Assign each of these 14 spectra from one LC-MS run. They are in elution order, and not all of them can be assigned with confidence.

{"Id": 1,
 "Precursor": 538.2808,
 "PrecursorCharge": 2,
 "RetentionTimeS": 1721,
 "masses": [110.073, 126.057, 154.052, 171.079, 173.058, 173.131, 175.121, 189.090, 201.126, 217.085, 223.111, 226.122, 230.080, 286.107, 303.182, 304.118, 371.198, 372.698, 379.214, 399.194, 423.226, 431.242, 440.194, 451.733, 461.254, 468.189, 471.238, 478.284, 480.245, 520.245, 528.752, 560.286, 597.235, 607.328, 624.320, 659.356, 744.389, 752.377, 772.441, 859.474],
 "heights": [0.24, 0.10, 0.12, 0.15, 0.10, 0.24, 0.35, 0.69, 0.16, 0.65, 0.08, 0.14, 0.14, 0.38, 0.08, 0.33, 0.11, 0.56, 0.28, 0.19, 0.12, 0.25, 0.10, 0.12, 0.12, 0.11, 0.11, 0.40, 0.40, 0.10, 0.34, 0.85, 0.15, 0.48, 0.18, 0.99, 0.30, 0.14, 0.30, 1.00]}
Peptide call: SESLVEQQR [0.99]
Chemical formula: C43H74N14O18; Measured neutral mass: 1074.547 Da
Fragment assignments: SL-28 internal (173.131) | y1 (175.121) | a2 (189.090) | SL internal (201.126) | b2 (217.085) | b3-18 (286.107) | y2 (303.182) | b3 (304.118) | b4-18 (399.194) | y3 (431.242) | y4 (560.286) | y5 (659.356) | y6 (772.441) | y7 (859.474)

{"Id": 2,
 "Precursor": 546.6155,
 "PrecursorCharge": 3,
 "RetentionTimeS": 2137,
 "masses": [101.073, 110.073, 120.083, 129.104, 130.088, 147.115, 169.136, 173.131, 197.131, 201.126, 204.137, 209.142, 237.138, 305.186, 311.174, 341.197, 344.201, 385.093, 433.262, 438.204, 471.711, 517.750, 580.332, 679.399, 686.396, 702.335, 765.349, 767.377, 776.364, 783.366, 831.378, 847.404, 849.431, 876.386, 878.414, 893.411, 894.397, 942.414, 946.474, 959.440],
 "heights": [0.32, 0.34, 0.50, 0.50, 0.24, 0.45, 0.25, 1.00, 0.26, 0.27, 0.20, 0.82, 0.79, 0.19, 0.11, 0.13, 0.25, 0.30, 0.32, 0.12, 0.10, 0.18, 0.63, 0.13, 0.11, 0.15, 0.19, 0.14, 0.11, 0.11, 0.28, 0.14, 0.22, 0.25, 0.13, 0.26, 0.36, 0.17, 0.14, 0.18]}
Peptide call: HVPVFVQEDM[+15.9949]VGHK [0.99]
Chemical formula: C73H112N20O21S; Measured neutral mass: 1636.825 Da
Fragment assignments: immonium Q (101.073) | immonium H (110.073) | immonium F (120.083) | y1-18 (129.104) | y1-17 (130.088) | y1 (147.115) | VP-28 internal (169.136) | VP internal (197.131) | a2 (209.142) | b2 (237.138) | y3 (341.197) | PVF internal (344.201) | b4 (433.262) | y8-17(2+) (471.711) | b5 (580.332) | b6 (679.399) | y6 (702.335) | y7-64 (767.377) | y7 (831.378) | y8-17 (942.414) | y8 (959.440)

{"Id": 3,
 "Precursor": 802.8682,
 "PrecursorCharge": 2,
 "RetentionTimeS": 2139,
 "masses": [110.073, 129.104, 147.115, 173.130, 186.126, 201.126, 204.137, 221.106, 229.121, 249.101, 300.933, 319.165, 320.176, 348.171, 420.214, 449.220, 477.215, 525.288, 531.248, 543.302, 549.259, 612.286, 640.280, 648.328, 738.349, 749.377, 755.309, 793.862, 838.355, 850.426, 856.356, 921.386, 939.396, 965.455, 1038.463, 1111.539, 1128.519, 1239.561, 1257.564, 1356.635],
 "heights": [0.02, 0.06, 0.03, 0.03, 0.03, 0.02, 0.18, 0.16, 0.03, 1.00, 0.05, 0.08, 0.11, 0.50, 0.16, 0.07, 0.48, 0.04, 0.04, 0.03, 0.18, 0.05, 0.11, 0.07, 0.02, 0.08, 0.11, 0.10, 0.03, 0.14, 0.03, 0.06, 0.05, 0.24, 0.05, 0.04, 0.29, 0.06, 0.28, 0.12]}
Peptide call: [-17.0265]-QHVEYDTTVETDGK [0.99]
Chemical formula: C68H101N17O28; Measured neutral mass: 1603.722 Da
Fragment assignments: immonium H (110.073) | y1-18 (129.104) | y1 (147.115) | TV-28 internal (173.130) | y2-18 (186.126) | TV internal (201.126) | y2 (204.137) | a2 (221.106) | VE internal (229.121) | b2 (249.101) | y3 (319.165) | a3 (320.176) | b3 (348.171) | y4 (420.214) | a4 (449.220) | b4 (477.215) | y5-18 (531.248) | y5 (549.259) | a5 (612.286) | b5 (640.280) | y6 (648.328) | y13-18(2+) (738.349) | y7 (749.377) | b6 (755.309) | precursor-18(2+) (793.862) | b7-18 (838.355) | y8 (850.426) | b7 (856.356) | b8-18 (939.396) | y9 (965.455) | b9-18 (1038.463) | y10 (1128.519) | y11-18 (1239.561) | y11 (1257.564) | y12 (1356.635)

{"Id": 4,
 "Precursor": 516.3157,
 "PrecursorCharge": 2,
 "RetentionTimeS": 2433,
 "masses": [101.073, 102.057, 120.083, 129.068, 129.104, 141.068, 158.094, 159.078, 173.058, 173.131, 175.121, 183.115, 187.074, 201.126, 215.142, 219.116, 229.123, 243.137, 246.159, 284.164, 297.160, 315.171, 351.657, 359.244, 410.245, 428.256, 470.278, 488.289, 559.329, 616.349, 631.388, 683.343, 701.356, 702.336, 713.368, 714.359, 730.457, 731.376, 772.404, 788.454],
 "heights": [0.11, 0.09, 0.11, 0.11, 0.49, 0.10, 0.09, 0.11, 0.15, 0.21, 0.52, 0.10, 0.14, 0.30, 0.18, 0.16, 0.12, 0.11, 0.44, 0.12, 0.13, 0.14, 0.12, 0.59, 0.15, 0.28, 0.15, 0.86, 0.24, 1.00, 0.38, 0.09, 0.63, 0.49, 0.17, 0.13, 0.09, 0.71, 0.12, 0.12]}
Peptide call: LSTVGAISVGK [0.90]
Chemical formula: C45H82N12O15; Measured neutral mass: 1030.617 Da
Fragment assignments: a2 (173.131) | b2-18 (183.115) | b2 (201.126) | b3-18 (284.164) | y7 (631.388) | y8 (730.457)

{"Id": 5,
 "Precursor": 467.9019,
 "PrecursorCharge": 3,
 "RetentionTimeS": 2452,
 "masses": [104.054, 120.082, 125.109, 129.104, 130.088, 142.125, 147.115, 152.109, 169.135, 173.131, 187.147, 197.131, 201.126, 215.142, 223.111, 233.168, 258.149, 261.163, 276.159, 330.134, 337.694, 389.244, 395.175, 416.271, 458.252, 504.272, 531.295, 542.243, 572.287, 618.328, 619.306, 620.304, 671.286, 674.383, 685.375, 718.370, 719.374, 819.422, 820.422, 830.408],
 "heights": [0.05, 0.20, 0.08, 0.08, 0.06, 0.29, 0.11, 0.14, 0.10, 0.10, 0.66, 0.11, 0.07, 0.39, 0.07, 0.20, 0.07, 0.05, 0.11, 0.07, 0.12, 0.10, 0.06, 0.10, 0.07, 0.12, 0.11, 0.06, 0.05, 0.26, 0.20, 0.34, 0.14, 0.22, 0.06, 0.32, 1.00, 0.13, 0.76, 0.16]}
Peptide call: AAHDFELSDQIR [0.90]
Chemical formula: C60H92N18O21; Measured neutral mass: 1400.684 Da
Fragment assignments: immonium F (120.082) | y4 (531.295) | b5 (542.243) | y5 (618.328) | b6 (671.286)

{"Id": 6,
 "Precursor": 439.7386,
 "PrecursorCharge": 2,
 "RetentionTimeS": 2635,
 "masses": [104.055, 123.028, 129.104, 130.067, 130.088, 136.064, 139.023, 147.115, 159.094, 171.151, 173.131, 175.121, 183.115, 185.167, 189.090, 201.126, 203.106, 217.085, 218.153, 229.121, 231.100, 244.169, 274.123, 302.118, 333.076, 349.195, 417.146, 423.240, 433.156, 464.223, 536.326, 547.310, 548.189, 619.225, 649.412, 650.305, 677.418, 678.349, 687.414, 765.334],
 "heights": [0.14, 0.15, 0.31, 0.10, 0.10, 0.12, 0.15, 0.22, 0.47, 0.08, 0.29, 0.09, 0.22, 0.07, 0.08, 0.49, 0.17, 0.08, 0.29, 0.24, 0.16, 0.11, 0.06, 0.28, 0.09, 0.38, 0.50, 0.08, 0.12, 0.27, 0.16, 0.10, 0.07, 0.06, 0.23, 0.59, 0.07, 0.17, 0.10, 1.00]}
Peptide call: ISMQLMR [0.85]; alternatively none of these [0.15]
Chemical formula: C36H67N11O10S2; Measured neutral mass: 877.463 Da
Fragment assignments: immonium M (104.055) | a2 (173.131) | y1 (175.121) | b2-18 (183.115) | b2 (201.126) | y4 (547.310) | y5 (678.349)

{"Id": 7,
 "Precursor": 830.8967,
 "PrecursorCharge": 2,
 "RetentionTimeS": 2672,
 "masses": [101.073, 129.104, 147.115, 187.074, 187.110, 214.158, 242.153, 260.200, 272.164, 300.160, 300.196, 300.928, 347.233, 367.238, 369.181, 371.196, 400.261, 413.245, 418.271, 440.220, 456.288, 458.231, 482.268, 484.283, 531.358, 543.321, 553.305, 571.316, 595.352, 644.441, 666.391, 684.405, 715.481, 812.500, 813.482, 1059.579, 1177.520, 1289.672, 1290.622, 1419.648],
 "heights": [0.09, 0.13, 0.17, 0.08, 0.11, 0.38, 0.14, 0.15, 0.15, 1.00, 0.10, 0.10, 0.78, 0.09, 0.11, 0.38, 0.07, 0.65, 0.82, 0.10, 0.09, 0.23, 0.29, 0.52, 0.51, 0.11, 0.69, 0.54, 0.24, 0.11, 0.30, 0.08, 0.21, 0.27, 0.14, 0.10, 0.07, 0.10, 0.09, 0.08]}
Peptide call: EIELENHFENMGAK [0.60]; alternatively none of these [0.40]
Measured neutral mass: 1659.779 Da
Fragment assignments: y1 (147.115)

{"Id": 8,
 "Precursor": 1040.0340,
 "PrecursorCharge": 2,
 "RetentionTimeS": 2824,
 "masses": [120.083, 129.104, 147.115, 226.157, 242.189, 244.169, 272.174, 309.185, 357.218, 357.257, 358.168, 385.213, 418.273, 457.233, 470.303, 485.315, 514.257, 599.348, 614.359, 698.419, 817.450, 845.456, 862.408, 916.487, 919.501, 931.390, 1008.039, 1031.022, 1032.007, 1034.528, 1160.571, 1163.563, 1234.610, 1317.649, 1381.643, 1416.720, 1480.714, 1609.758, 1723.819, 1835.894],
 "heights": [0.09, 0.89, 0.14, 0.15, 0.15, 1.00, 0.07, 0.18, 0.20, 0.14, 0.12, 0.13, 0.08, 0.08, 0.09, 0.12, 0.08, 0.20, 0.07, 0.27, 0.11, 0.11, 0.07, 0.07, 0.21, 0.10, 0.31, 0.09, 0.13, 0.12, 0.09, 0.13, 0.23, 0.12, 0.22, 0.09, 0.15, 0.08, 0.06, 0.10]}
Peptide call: LKDLEVM[+15.9949]AEDGTFEQLPK [0.99]
Chemical formula: C91H147N21O32S; Measured neutral mass: 2078.053 Da
Fragment assignments: immonium F (120.083) | y1-18 (129.104) | y1 (147.115) | y2-18 (226.157) | b2 (242.189) | y2 (244.169) | b3 (357.218) | y3 (357.257) | DLE internal (358.168) | DLEV internal (457.233) | b4 (470.303) | y4 (485.315) | b5 (599.348) | y5 (614.359) | b6 (698.419) | b7 (845.456) | b8 (916.487) | y8 (919.501) | precursor-64(2+) (1008.039) | precursor-18(2+) (1031.022) | y9 (1034.528) | b10 (1160.571) | y10 (1163.563) | y11 (1234.610) | y12-64 (1317.649) | y12 (1381.643) | y13-64 (1416.720) | y13 (1480.714) | y14 (1609.758) | b16 (1835.894)

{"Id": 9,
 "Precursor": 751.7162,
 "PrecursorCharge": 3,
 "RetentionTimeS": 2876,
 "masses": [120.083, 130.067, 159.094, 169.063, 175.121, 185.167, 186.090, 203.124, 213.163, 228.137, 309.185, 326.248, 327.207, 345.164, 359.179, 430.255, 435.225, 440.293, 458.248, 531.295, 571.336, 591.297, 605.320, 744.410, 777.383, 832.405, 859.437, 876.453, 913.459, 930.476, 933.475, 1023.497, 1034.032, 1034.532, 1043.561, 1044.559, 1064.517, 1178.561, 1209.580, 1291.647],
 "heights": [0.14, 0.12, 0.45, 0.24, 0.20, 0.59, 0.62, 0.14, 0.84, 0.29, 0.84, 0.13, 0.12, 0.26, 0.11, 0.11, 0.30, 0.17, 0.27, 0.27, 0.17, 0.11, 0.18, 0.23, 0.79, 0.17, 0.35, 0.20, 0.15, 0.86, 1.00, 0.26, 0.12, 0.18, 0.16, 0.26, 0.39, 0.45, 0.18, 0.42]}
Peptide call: GQLEATHTGQWIADNVQLDR with an M+1 precursor [0.90]
Chemical formula: C96H150N30O33; Measured neutral mass: 2252.127 Da (M+1 peak)
Fragment assignments: immonium W (159.094) | b2-17 (169.063) | y1 (175.121) | b2 (186.090) | y4 (531.295) | y6 (744.410) | y7 (859.437) | y8 (930.476) | b10 (1023.497) | y18(2+) (1034.032) | y18(2+) 13C (1034.532) | y9 (1043.561) | y9 13C (1044.559) | b11 (1209.580)
Likely co-fragmented peptide: IVLNMGVGDAVSNSK (2+, m/z 752.40): b2 (213.163) | b3 (326.248) | y4 (435.225) | b4 (440.293) | b5 (571.336) | y8 (777.383) | y9 (876.453) | y10 (933.475) | y11 (1064.517) | y12 (1178.561) | y13 (1291.647)

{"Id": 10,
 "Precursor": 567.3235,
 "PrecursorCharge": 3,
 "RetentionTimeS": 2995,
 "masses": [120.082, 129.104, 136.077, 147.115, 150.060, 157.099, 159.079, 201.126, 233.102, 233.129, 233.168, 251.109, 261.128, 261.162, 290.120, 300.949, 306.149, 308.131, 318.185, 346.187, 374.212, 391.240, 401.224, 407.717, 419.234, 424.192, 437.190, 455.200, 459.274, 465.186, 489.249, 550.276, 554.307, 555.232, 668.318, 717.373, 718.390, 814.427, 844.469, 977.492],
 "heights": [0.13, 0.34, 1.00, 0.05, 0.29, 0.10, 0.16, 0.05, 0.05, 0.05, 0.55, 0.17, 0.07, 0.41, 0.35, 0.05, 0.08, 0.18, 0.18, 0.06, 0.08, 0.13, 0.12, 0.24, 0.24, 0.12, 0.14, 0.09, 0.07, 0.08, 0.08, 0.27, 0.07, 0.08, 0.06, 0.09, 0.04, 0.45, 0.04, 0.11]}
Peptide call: AKDIDTIVTGNILGNR [0.60]; alternatively none of these [0.40]
Measured neutral mass: 1698.949 Da
Fragment assignments: y3 (346.187) | y4 (459.274) | y8 (844.469)

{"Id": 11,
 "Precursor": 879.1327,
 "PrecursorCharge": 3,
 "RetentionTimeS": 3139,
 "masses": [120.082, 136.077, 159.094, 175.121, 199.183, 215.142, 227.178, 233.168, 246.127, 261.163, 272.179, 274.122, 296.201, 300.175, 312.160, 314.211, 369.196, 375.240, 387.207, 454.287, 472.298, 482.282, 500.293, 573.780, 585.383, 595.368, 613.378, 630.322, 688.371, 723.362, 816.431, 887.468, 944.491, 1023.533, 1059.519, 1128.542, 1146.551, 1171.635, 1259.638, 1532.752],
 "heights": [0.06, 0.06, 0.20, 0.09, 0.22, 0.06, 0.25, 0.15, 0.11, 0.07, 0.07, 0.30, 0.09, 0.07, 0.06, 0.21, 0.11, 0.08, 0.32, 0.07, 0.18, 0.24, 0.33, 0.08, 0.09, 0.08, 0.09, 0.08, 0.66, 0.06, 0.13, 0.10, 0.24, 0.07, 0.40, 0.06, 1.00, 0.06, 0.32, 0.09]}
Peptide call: FIETVGTYNPITQPAEIKLDEEK [0.60]; alternatively none of these [0.40]
Measured neutral mass: 2634.376 Da
Fragment assignments: immonium F (120.082) | immonium Y (136.077) | a2 (233.168) | b2 (261.163) | y16(2+) (944.491) | y18(2+) (1023.533) | y10 (1171.635)

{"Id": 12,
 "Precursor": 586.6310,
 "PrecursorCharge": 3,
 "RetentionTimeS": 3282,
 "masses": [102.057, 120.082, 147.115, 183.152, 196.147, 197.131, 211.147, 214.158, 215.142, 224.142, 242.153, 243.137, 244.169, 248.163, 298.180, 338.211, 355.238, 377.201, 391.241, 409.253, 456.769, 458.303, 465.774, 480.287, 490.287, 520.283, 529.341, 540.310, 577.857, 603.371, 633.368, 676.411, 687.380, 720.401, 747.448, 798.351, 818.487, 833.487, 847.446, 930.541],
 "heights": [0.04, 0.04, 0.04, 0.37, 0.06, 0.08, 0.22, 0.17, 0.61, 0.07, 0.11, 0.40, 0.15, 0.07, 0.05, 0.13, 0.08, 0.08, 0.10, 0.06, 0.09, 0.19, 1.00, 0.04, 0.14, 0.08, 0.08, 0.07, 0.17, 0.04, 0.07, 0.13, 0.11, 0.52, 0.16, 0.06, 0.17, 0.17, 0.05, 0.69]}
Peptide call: APAHEEYIDEILAMR [0.90]
Chemical formula: C77H120N20O25S; Measured neutral mass: 1756.871 Da
Fragment assignments: immonium E (102.057) | y3 (377.201) | y4 (490.287) | y5 (603.371) | b7 (798.351) | y7 (847.446)
Likely co-fragmented peptide: IEPLSIEFPK (2+, m/z 586.84): y1 (147.115) | b2 (243.137) | y2 (244.169) | y3 (391.241) | y4 (520.283) | b5 (540.310) | y5 (633.368) | y6 (720.401) | y7 (833.487) | y8 (930.541)

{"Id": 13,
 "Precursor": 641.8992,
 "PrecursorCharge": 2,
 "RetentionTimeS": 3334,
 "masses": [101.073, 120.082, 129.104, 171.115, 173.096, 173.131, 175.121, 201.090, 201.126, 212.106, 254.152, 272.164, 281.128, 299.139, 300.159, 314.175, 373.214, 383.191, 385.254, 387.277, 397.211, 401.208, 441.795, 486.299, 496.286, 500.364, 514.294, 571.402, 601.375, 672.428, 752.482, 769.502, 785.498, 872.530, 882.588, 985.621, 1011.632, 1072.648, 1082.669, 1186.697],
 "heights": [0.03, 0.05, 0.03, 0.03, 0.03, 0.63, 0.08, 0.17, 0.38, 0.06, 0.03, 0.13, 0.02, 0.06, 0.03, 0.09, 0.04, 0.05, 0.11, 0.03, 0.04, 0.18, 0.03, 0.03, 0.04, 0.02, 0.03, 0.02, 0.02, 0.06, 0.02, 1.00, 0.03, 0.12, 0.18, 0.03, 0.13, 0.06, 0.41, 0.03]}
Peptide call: TVAELPTAILVR [0.99]
Chemical formula: C58H103N15O17; Measured neutral mass: 1281.784 Da
Fragment assignments: VA internal (171.115) | TA internal (173.096) | a2 (173.131) | y1 (175.121) | AE internal (201.090) | b2 (201.126) | b3-18 (254.152) | b3 (272.164) | VAE internal (300.159) | AEL internal (314.175) | a4 (373.214) | y7(2+) (385.254) | y3 (387.277) | b4 (401.208) | y8(2+) (441.795) | a5 (486.299) | b5-18 (496.286) | y4 (500.364) | b5 (514.294) | y5 (571.402) | y7-17 (752.482) | y7 (769.502) | y8 (882.588) | y9 (1011.632) | y10 (1082.669)

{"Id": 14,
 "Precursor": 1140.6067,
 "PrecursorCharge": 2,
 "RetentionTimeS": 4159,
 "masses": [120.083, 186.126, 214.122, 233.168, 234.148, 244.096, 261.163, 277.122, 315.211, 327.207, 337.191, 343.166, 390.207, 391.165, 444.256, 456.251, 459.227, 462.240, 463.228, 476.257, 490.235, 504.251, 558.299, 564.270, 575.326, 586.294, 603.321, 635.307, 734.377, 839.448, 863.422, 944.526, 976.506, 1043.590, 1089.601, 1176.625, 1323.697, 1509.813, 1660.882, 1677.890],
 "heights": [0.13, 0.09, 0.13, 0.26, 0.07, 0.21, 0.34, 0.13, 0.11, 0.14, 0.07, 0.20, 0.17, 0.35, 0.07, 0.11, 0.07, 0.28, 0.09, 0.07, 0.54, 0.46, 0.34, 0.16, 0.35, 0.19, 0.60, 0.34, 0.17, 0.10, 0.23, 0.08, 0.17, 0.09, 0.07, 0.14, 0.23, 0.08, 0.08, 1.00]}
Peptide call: IFENVPASVFSLIEVATNDSK [0.99]
Chemical formula: C103H162N24O34; Measured neutral mass: 2279.199 Da
Fragment assignments: immonium F (120.083) | NV-28 internal (186.126) | NV internal (214.122) | a2 (233.168) | y2 (234.148) | EN internal (244.096) | b2 (261.163) | FE internal (277.122) | ENV internal (343.166) | b3 (390.207) | FEN internal (391.165) | a4 (476.257) | FENV internal (490.235) | b4 (504.251) | y5 (564.270) | a5 (575.326) | b5-17 (586.294) | b5 (603.321) | y6 (635.307) | y7 (734.377) | y16(2+) (839.448) | y8 (863.422) | y9 (976.506) | y10 (1089.601) | y11 (1176.625) | y12 (1323.697) | y16 (1677.890)

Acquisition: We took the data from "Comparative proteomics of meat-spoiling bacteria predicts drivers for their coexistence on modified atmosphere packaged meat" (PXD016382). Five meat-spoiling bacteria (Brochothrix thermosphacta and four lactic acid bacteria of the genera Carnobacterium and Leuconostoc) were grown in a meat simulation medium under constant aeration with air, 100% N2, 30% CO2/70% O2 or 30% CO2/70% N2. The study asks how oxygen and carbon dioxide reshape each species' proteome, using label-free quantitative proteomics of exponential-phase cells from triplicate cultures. Sample details: material: bacterial cells; medium: meat simulation medium; time: exponential growth phase. The proteins had been digested by trypsin. Mass spectrometer Q Exactive HF-X, fragmentation HCD.